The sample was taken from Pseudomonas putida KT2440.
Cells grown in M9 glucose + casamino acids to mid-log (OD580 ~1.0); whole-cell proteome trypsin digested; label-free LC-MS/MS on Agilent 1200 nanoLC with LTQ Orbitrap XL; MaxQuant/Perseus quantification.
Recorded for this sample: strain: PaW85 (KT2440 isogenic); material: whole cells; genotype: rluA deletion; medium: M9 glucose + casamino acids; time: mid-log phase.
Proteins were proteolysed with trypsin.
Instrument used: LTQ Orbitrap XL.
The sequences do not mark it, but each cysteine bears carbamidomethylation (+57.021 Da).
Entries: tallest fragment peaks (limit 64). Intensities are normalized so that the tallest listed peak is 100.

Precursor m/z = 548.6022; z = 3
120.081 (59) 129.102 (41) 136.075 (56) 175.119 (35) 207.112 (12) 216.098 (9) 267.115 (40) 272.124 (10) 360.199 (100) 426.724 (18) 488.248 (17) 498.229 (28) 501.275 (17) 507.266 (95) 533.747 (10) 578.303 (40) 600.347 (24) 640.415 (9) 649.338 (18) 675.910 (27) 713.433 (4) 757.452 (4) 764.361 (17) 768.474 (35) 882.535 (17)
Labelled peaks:
- 175.119: y1 +R
- 360.199: y4 +GGA
- 507.266: y5 +F
- 578.303: y6 +A
- 649.338: y7 +A
- 764.361: y8 +D
- 498.229: b9^2
- 533.747: b10^2 +A
- 120.081: imm(F)
Leading candidate: [Gln->pyro-Glu]-QALDKHGFDAAFGGAR [very likely]
Modified residues: cyclisation to pyroglutamate on the N-terminus
Precursor error: -0.3 ppm
Cleavages seen: 6 of 15
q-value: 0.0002
Protein's organism: Pseudomonas putida
Observed mass: 1642.785 Da
Order not fixed by the main ion series: Q1-F8, G13-A15